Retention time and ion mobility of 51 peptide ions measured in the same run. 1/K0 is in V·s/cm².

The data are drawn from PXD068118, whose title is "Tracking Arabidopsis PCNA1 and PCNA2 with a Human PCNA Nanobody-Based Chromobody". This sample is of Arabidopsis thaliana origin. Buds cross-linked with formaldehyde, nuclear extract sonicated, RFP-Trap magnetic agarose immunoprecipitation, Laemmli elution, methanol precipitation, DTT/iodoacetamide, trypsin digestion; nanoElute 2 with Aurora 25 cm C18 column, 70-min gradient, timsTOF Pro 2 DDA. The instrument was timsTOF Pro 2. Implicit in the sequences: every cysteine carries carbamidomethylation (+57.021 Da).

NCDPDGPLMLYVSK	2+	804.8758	52.9	1.030
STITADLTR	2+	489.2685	24.4	0.822
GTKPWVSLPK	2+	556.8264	33.4	0.883
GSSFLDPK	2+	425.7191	25.0	0.777
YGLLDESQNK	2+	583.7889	25.9	0.880
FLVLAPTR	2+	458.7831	45.6	0.817
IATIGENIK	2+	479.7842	23.6	0.818
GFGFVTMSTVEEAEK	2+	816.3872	59.7	1.075
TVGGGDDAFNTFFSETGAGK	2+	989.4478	62.1	1.121
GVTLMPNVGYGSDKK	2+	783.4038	36.3	1.054
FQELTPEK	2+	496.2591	19.9	0.831
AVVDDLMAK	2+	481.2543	32.5	0.816
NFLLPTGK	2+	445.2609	42.2	0.790
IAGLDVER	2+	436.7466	25.9	0.803
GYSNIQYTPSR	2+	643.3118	19.2	0.902
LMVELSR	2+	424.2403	32.3	0.788
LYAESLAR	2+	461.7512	22.1	0.817
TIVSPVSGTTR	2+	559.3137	21.4	0.849
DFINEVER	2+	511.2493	33.6	0.855
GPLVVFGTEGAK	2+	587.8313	45.7	0.892
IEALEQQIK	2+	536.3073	30.8	0.865
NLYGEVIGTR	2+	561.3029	36.8	0.873
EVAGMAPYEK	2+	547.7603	19.3	0.859
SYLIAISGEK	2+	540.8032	41.2	0.868
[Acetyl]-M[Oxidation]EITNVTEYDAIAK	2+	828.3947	53.2	1.068
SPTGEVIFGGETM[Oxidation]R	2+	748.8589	34.3	1.008
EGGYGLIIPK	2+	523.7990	44.9	0.859
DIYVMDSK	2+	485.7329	26.1	0.838
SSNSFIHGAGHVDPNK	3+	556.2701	15.2	0.786
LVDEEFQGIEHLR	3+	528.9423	45.8	0.831
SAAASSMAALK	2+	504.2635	19.6	0.818
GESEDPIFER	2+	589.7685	27.3	0.876
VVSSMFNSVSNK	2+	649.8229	30.3	0.928
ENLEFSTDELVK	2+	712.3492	48.9	0.971
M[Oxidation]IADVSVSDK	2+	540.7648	18.5	0.838
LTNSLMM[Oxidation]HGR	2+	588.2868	15.7	0.898
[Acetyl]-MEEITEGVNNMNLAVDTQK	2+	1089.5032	70.5	1.222
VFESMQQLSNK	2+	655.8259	29.0	0.930
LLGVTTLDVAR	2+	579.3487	53.3	0.910
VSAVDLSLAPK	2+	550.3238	42.0	0.884
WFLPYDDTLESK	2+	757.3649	65.5	1.016
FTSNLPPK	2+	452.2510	18.5	0.789
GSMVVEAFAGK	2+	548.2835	39.8	0.864
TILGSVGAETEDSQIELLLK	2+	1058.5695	72.6	1.202
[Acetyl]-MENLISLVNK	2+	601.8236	77.0	0.937
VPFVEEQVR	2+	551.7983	32.0	0.877
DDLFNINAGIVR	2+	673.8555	64.1	0.954
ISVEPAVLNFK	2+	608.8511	57.4	0.902
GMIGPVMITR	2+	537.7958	48.4	0.870
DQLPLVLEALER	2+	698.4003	75.4	0.981
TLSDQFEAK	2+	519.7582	20.5	0.821